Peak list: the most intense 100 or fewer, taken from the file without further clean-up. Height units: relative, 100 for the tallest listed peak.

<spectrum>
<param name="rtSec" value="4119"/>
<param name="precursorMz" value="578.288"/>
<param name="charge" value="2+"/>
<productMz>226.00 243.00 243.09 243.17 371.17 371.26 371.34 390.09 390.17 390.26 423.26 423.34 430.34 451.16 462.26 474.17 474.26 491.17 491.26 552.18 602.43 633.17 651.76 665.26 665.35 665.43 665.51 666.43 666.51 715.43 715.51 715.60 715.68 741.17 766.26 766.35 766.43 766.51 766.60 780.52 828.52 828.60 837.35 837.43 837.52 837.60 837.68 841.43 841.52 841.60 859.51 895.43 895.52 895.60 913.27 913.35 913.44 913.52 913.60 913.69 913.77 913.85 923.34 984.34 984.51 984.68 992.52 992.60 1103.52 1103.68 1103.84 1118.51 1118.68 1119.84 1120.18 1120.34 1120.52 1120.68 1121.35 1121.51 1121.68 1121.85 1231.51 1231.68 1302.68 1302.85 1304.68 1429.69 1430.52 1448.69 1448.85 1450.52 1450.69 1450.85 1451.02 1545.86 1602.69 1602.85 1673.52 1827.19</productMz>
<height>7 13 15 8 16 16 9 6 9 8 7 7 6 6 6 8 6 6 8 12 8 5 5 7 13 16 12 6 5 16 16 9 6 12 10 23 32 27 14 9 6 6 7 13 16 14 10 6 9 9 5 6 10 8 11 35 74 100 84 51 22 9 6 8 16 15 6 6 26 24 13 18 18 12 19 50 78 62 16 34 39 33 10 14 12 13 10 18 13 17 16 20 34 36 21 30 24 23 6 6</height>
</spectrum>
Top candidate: NQFTLEEFK 85%
Explained intensity: 14%
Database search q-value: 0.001
Order not shown by the fragments: N1-Q2, E7-K9
Peak identities: 423.26 y3, 552.18 y4, 665.43 y5, 766.43 y6, 913.52 y7, 243.09 b2, 390.17 b3, 491.26 b4, 895.52 y7-H2O, 226.00 b2-NH3, 474.17 b4-NH3, 715.43 b6-H2O, 992.52 b8-NH3

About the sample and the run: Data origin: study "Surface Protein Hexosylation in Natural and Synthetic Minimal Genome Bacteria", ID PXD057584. Species in the dataset: Mycoplasmoides genitalium G37 and Mycoplasma mycoides subsp. capri str. GM12. The sample: strain: JCVI-Syn3A; material: membrane-enriched cell fraction; genotype: synthetic minimal genome; medium: SP4 medium with 3 mg/mL maltose; time: stationary phase; extract: trypsin/Lys-C digest, C18 cleanup. Enzyme used for proteolysis: trypsin. MS/MS acquired on LTQ Orbitrap Velos Pro. MS2 resolution: low (0.5 m/z tolerance).